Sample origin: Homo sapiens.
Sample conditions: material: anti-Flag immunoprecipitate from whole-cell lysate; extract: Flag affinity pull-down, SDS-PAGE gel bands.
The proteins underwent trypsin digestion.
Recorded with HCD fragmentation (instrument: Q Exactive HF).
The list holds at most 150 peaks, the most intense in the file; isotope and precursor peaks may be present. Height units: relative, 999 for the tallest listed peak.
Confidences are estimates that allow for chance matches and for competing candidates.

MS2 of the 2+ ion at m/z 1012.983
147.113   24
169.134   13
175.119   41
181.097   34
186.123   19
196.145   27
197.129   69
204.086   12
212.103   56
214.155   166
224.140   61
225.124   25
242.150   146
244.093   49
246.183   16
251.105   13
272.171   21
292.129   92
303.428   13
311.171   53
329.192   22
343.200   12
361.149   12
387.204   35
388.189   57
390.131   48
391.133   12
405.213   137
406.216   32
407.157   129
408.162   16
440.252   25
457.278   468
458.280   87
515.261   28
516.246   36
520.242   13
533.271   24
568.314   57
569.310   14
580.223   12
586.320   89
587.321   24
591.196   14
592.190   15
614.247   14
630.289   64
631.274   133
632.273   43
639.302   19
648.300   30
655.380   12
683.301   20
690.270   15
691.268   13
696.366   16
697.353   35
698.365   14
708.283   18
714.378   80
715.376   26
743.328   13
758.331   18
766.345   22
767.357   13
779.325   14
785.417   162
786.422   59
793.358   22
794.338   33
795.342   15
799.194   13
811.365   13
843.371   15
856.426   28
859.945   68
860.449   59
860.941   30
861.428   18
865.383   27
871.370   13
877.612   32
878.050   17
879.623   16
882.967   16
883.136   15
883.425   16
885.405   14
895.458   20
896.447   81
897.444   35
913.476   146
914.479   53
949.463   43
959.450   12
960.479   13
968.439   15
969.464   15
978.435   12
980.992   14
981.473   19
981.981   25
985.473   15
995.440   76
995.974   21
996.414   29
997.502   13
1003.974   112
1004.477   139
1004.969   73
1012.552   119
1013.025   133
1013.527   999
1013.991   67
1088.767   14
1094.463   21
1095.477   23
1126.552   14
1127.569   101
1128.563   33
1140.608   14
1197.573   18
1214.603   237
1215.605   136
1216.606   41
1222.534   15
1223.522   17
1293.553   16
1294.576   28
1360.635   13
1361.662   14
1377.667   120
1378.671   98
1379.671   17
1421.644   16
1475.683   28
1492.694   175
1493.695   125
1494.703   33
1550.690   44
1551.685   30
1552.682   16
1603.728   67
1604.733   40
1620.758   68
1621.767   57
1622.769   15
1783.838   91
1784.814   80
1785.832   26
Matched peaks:
mz,ion
147.113,y1 +K
246.183,y2 +V
457.278,y4 +PN
586.320,y5 +E
714.378,y6 +Q
785.417,y7 +A
913.476,y8 +Q
1127.569,y10 +DV
1214.603,y11 +S
1377.667,y12 +Y
1492.694,y13 +D
1620.758,y14 +Q
242.150,b2 +QL
405.213,b3 +Y
533.271,b4 +Q
648.300,b5 +D
811.365,b6 +Y
343.200,y3-NH3
440.252,y4-NH3
568.314,y5-H2O
696.366,y6-H2O
697.353,y6-NH3
895.458,y8-H2O
896.447,y8-NH3
1197.573,y11-NH3
1360.635,y12-NH3
1603.728,y14-NH3
224.140,b2-H2O
225.124,b2-NH3
387.204,b3-H2O
388.189,b3-NH3
515.261,b4-H2O
516.246,b4-NH3
630.289,b5-H2O
631.274,b5-NH3
793.358,b6-H2O
794.338,b6-NH3
1222.534,b10-H2O
1223.522,b10-NH3
1421.644,b12-H2O
1550.690,b13-H2O
214.155,a2
1003.974,p-H2O^2
212.103,int. PN
244.093,int. QD
251.105,int. YS
292.129,int. YQ
311.171,int. PNV
407.157,int. YQD
520.242,int. LYQD
406.216,b3 M+1
408.162,int. YQD M+1
458.280,y4 M+1
587.321,y5 M+1
632.273,b5-NH3 M+1
715.376,y6 M+1
786.422,y7 M+1
795.342,b6-NH3 M+1
897.444,y8-NH3 M+1
914.479,y8 M+1
1004.477,p-H2O^2 M+1
1128.563,y10 M+1
1215.605,y11 M+1
1216.606,y11 M+2
1378.671,y12 M+1
1379.671,y12 M+2
1493.695,y13 M+1
1494.703,y13 M+2
1551.685,b13-H2O M+1
1552.682,b13-H2O M+2
1604.733,y14-NH3 M+1
1621.767,y14 M+1
1622.769,y14 M+2
Potential peptides:
* QLYQDYSDVQAQEPNVK: confident
PTMs: none
Chemical formula: C88H133N23O32
Explained intensity: 61%
Backbone bonds with an ion: 13 of 16
Source protein: Centromere protein U (CENPU, Q71F23)
Organism: Homo sapiens
Stretches of unproven order: Q1-L2, D8-V9, P14-N15